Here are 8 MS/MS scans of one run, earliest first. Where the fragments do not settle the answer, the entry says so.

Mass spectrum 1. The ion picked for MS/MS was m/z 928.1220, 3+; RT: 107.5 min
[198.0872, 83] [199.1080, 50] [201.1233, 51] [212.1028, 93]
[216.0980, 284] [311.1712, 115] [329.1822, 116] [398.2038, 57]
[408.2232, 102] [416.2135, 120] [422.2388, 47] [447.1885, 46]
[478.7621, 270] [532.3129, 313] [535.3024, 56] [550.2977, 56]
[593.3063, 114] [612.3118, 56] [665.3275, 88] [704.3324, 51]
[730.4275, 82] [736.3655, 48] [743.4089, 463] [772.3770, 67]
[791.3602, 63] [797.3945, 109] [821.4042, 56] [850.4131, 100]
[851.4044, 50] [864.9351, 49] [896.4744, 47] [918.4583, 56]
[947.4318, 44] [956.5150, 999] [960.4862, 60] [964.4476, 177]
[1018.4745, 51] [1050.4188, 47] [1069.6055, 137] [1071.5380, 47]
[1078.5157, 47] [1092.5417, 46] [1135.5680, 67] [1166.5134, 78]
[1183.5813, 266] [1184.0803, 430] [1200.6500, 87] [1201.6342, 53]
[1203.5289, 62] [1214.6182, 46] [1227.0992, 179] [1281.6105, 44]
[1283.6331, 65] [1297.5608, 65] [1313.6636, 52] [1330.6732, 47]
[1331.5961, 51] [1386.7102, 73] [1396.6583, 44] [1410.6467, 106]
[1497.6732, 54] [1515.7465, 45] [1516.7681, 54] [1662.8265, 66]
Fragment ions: 730.4275 = y6 | 956.5150 = y8 +PE | 478.7621 = y8++ | 1069.6055 = y9 +I | 535.3024 = y9++ | 1200.6500 = y10 +M | 1386.7102 = y11 +W | 1515.7465 = y12 +E | 1662.8265 = y13 +F | 960.4862 = y15++ +EK | 1183.5813 = y19++ | 1227.0992 = y20++ +S | 1283.6331 = y21++ +L | 216.0980 = b2 +NT | 329.1822 = b3 +L | 416.2135 = b4 +S | 791.3602 = b13++ | 198.0872 = b2-H2O | 311.1712 = b3-H2O | 398.2038 = b4-H2O | 201.1233 = int(LS) | 447.1885 = int(PSFD) | 1184.0803 = y19++ isotope
Peptide: NTLSPSFDEKFEWMIPEAQLKDR as its M+1 isotope
Assignment confidence: 99%
Modified residues: none | Theoretical neutral mass: 2780.3480 Da | Intensity explained: 53% | Source protein: Uncharacterized protein (NEMVEDRAFT_v1g247335, A7STM9) | Organism: Nematostella vectensis | Measured neutral mass: 2781.344 Da (M+1 peak)

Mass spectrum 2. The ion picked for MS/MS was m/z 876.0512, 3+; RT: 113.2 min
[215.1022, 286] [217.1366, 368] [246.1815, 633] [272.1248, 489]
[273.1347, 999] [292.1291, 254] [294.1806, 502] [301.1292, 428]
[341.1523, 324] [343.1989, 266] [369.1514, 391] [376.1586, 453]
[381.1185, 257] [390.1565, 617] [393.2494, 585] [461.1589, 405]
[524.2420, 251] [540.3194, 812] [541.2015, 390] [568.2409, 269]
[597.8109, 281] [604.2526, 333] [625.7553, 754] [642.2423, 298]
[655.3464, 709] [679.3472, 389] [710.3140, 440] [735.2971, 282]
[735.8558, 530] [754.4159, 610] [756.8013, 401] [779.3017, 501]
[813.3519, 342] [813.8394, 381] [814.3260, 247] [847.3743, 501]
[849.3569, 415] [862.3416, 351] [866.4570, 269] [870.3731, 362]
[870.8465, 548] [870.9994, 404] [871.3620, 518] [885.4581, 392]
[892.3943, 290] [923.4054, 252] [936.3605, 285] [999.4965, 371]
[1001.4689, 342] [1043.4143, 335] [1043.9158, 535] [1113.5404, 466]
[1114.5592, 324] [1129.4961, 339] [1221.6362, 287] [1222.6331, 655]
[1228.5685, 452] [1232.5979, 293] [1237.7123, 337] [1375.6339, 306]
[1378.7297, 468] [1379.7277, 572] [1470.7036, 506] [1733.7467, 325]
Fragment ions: 294.1806 = y2 +FK | 710.3140 = y5 +WDD | 847.3743 = y6 +H | 1470.7036 = y12 | 735.8558 = y12++ | 301.1292 = b2 +NW | 461.1589 = b3 +C[Carbamidomethyl] | 1228.5685 = y10-NH3 | 273.1347 = a2
Peptide: NWC[Carbamidomethyl]YGVVC[Carbamidomethyl]DPQGEVIHWDDFK as its M+2 isotope
Assignment confidence: 90%
Modified residues: carbamidomethylation on C3 and carbamidomethylation on C8 | Theoretical neutral mass: 2623.1260 Da | Intensity explained: 18% | Source protein: Uncharacterized protein (NEMVEDRAFT_v1g214960, A7SNH9) | Organism: Nematostella vectensis | Measured neutral mass: 2625.132 Da (M+2 peak)

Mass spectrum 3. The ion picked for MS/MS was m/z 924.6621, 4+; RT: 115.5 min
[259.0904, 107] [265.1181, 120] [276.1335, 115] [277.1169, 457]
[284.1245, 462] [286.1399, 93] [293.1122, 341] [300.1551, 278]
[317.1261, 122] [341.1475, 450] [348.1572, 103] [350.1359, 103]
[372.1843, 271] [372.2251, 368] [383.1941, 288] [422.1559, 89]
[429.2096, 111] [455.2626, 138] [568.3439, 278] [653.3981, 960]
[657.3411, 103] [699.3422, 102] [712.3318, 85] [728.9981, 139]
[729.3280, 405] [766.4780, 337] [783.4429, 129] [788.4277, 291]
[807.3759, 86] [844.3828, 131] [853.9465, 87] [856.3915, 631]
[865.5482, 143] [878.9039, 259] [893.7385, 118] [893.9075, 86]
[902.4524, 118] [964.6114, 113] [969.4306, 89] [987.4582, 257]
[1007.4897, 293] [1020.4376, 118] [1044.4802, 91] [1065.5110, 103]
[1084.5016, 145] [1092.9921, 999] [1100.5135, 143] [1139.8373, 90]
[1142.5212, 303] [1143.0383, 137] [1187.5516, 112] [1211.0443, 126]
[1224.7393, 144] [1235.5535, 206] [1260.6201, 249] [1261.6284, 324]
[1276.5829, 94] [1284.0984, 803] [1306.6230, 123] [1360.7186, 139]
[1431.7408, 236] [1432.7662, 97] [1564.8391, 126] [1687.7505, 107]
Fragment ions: 1100.5135 = y8 | 1687.7505 = y13 | 844.3828 = y13++ | 893.9075 = y14++ +V | 1044.4802 = y16++ +DW | 1092.9921 = y17++ +P | 728.9981 = y17+++ | 1142.5212 = y18++ +V | 1235.5535 = y20++ +GE | 1284.0984 = y21++ +P | 856.3915 = y21+++ | 277.1169 = b2 +EF | 1084.5016 = y17-NH3++ | 429.2096 = b4-H2O | 284.1245 = int(EPG) | 286.1399 = int(GEV) | 300.1551 = int(LGE) | 350.1359 = int(GEY) | 383.1941 = int(PGEV) | 422.1559 = int(EYE) | 729.3280 = y17+++ isotope
Peptide: EFLGEYEEEPGEVPDWVKDETNRFNEEYDK as its M+3 isotope
Assignment confidence: 90%
Modified residues: none | Theoretical neutral mass: 3691.6114 Da | Intensity explained: 43% | Source protein: Reticulocalbin-3 (NEMVEDRAFT_v1g190767, A7SKE6) | Organism: Nematostella vectensis | Measured neutral mass: 3694.619 Da (M+3 peak)

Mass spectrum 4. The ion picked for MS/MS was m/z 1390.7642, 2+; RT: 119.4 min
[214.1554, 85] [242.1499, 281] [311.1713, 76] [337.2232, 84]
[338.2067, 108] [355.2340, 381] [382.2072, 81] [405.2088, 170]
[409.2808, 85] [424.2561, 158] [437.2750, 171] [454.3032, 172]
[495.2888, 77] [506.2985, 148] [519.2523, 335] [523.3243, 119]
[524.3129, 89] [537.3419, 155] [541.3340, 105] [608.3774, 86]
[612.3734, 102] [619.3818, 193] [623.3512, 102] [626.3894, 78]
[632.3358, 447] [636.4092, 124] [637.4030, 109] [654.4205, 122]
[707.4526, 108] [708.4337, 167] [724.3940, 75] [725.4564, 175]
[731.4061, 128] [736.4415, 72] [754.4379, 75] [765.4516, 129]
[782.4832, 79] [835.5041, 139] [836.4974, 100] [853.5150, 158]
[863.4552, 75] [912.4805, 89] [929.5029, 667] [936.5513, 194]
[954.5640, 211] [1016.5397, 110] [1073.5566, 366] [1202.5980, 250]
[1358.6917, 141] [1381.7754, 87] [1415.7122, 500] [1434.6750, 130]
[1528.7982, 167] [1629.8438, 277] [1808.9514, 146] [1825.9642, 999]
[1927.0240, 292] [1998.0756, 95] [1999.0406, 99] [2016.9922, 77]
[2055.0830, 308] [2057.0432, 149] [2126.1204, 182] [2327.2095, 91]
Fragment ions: 405.2088 = y4 | 519.2523 = y5 +N | 632.3358 = y6 +L | 731.4061 = y7 +V | 929.5029 = y9 +PT | 1016.5397 = y10 +S | 1073.5566 = y11 +G | 1202.5980 = y12 +E | 1358.6917 = y14 +GV | 1415.7122 = y15 +G | 1528.7982 = y16 +L | 1629.8438 = y17 +T | 1825.9642 = y19 +PV | 1927.0240 = y20 +T | 2055.0830 = y22 +GA | 2126.1204 = y23 +A | 242.1499 = b2 +QL | 355.2340 = b3 +I | 454.3032 = b4 +V | 541.3340 = b5 +S | 654.4205 = b6 +L | 725.4564 = b7 +A | 782.4832 = b8 +G | 853.5150 = b9 +A | 954.5640 = b10 +T | 912.4805 = y9-NH3 | 1808.9514 = y19-NH3 | 337.2232 = b3-H2O | 338.2067 = b3-NH3 | 437.2750 = b4-NH3 | 523.3243 = b5-H2O | 524.3129 = b5-NH3 | 636.4092 = b6-H2O | 707.4526 = b7-H2O | 708.4337 = b7-NH3 | 765.4516 = b8-NH3 | 835.5041 = b9-H2O | 936.5513 = b10-H2O | 214.1554 = a2
Peptide: QLIVSLAGATPVTLGGVEGSPTVLNSNGK as its M+1 isotope
Assignment confidence: 99%
Modified residues: none | Theoretical neutral mass: 2778.5127 Da | Intensity explained: 77% | Measured neutral mass: 2779.514 Da (M+1 peak)

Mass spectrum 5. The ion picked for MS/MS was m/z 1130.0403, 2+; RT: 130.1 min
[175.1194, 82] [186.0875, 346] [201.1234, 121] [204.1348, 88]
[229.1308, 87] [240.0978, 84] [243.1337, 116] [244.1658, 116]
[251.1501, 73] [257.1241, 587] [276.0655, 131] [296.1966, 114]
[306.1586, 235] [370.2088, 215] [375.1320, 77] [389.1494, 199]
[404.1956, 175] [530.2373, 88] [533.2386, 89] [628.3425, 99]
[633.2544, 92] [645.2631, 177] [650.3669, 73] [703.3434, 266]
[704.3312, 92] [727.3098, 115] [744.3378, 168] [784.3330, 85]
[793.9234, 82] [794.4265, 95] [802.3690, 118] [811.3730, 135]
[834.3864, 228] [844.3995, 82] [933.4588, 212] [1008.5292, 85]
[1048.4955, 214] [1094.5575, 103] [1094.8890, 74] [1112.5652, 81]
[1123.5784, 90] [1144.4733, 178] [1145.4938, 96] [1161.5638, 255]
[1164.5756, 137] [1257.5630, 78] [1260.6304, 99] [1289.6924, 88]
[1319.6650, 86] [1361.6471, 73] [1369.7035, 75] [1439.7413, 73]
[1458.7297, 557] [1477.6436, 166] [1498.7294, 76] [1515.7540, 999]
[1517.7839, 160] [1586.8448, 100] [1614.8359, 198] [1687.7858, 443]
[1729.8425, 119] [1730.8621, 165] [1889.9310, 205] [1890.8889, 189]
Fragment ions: 244.1658 = y2 +PK | 404.1956 = y3 +C[Carbamidomethyl] | 533.2386 = y4 +E | 703.3434 = y6 +GL | 834.3864 = y7 +M | 933.4588 = y8 +V | 1161.5638 = y10 +LD | 1260.6304 = y11 +V | 1458.7297 = y13 +PT | 1515.7540 = y14 +G | 1614.8359 = y15 +V | 1729.8425 = y16 +D | 186.0875 = b2 +NA | 257.1241 = b3 +A | 370.2088 = b4 +L | 530.2373 = b5 +C[Carbamidomethyl] | 645.2631 = b6 +D | 744.3378 = b7 +V | 1498.7294 = y14-NH3 | 240.0978 = b3-NH3 | 727.3098 = b7-NH3 | 784.3330 = b8-NH3 | 229.1308 = a3 | 201.1234 = int(TV) | 243.1337 = int(LE) | 276.0655 = int(C[Carbamidomethyl]D) | 375.1320 = int(C[Carbamidomethyl]DV) | 389.1494 = int(LC[Carbamidomethyl]D)
Peptide: NAALC[Carbamidomethyl]DVGPTVLDVMGLEC[Carbamidomethyl]PK
Assignment confidence: 99%
Modified residues: carbamidomethylation on C5 and carbamidomethylation on C19 | Theoretical neutral mass: 2258.0745 Da | Intensity explained: 58% | Source protein: 2,3-bisphosphoglycerate-independent phosphoglycerate mutase (NEMVEDRAFT_v1g183697, A7RZB7) | Organism: Nematostella vectensis | Measured neutral mass: 2258.066 Da

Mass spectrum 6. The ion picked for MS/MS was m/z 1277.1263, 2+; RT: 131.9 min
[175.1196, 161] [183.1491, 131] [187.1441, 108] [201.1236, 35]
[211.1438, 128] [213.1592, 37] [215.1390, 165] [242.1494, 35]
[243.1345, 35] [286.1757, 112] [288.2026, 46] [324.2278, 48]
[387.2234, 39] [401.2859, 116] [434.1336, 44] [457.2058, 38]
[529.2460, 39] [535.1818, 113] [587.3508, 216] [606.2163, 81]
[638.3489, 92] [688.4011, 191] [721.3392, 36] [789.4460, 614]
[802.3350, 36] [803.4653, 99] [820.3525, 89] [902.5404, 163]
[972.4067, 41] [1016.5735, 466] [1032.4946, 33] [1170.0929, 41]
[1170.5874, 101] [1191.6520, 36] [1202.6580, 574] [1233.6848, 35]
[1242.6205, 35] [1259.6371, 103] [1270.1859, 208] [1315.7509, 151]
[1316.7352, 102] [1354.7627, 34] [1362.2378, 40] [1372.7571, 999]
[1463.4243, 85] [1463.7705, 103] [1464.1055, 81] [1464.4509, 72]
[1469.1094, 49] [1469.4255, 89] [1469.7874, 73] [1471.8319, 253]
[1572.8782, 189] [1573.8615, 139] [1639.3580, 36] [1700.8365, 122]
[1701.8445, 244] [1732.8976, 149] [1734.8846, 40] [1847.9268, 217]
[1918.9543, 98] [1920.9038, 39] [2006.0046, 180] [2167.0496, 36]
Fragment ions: 175.1196 = y1 +R | 288.2026 = y2 +L | 401.2859 = y3 +L | 587.3508 = y5 +GE | 688.4011 = y6 +T | 789.4460 = y7 +T | 902.5404 = y8 +I | 1016.5735 = y9 +N | 1202.6580 = y10 +W | 1315.7509 = y11 +L | 1372.7571 = y12 +G | 1471.8319 = y13 +V | 1572.8782 = y14 +T | 1732.8976 = y15 +C[Carbamidomethyl] | 1847.9268 = y16 +D | 1918.9543 = y17 +A | 2006.0046 = y18 +S | 215.1390 = b2 +TL | 286.1757 = b3 +A | 387.2234 = b4 +T | 820.3525 = b8 | 1354.7627 = y12-H2O | 529.2460 = b5-H2O | 802.3350 = b8-H2O | 187.1441 = a2 | 201.1236 = int(TV) | 243.1345 = int(EL) | 434.1336 = int(C[Carbamidomethyl]SAD)
Peptide: TLATC[Carbamidomethyl]SADC[Carbamidomethyl]TVGLWNITTGELLR as its M+1 isotope
Assignment confidence: 99%
Modified residues: carbamidomethylation on C5 and carbamidomethylation on C9 | Theoretical neutral mass: 2551.2411 Da | Intensity explained: 66% | Source protein: Uncharacterized protein (NEMVEDRAFT_v1g239206, A7RLU2) | Organism: Nematostella vectensis | Measured neutral mass: 2552.238 Da (M+1 peak)

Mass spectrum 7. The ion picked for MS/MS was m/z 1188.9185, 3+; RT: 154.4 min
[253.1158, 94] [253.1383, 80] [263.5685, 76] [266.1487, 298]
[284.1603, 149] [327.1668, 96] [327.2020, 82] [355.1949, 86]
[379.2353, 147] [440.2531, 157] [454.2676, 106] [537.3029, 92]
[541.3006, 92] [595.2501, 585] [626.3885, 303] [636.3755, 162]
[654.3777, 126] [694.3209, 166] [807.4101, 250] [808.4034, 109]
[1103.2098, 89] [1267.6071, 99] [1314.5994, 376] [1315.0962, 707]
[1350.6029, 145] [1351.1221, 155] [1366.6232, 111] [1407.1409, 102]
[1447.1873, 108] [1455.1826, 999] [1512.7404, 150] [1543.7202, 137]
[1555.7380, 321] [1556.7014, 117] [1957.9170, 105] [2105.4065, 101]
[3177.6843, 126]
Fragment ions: 595.2501 = y5 | 694.3209 = y6 +V | 807.4101 = y7 +I | 1267.6071 = y11 | 1543.7202 = y13 +FE | 1314.5994 = y24++ | 1455.1826 = y27++ +PIA | 355.1949 = b4 | 454.2676 = b5 +V | 541.3006 = b6 +S | 636.3755 = b7-H2O | 327.2020 = a4 | 266.1487 = int(PVS-H2O) | 284.1603 = int(PVS) | 379.2353 = int(PIAP) | 1315.0962 = y24++ isotope
Peptide: SGLPVSLPIAPEASGDDGKEVFESLMEIVSSNC[Carbamidomethyl]K as its M+2 isotope
Assignment confidence: 90%
Modified residues: carbamidomethylation on C33 | Theoretical neutral mass: 3561.7219 Da | Intensity explained: 62% | Source protein: PH domain-containing protein (NEMVEDRAFT_v1g200567, A7RQF1) | Organism: Nematostella vectensis | Measured neutral mass: 3563.734 Da (M+2 peak)

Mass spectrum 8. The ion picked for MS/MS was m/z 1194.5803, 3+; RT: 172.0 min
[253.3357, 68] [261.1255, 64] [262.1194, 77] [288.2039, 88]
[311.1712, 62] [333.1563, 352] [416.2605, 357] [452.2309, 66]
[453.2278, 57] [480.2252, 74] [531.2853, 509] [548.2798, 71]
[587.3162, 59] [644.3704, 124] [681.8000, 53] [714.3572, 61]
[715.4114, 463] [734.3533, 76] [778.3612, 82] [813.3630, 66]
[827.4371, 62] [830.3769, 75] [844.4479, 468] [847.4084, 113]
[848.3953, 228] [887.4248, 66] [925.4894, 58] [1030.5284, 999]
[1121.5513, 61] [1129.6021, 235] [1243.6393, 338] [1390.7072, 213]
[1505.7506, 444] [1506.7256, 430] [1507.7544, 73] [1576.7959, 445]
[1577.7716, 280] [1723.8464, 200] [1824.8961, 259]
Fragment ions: 288.2039 = y2 +LR | 416.2605 = y3 +Q | 531.2853 = y4 +D | 644.3704 = y5 +L | 715.4114 = y6 +A | 844.4479 = y7 +E | 1030.5284 = y8 +W | 1129.6021 = y9 +V | 1243.6393 = y10 +N | 1390.7072 = y11 +F | 1505.7506 = y12 +D | 1576.7959 = y13 +A | 1723.8464 = y14 +F | 1824.8961 = y15 +T | 1121.5513 = y29+++ | 333.1563 = b3 +FAN | 480.2252 = b4 +F | 827.4371 = y7-NH3 | 734.3533 = b7-NH3 | 847.4084 = b8-H2O | 848.3953 = b8-NH3 | 452.2309 = a4 | 261.1255 = int(PY) | 262.1194 = int(NF)
Peptide: FANFLGTNPYFAGQN[Deamidated]LTFADFNVWEALDQLR as its M+1 isotope
Assignment confidence: 30%
Alternatives: FANFLGTNPYFAGQNLTFADFNVWEALDQLR as its M+2 isotope (30%); FANFLGTN[Deamidated]PYFAGQNLTFADFNVWEALDQLR as its M+1 isotope (15%); FANFLGTNPYFAGQ[Deamidated]NLTFADFNVWEALDQLR as its M+1 isotope (10%)
The extra dalton could be deamidation or an isotope peak.
Source protein: glutathione transferase (NEMVEDRAFT_v1g226731, A7S182) | Organism: Nematostella vectensis | Measured neutral mass: 3580.719 Da (M+1 peak)

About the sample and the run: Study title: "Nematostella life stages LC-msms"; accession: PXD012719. The origin of the sample is Nematostella vectensis. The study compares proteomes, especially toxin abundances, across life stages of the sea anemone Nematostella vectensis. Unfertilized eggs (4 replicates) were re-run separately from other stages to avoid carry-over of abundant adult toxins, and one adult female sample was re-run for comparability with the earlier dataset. Digestion: trypsin. Which instrument and fragmentation? Q Exactive and HCD.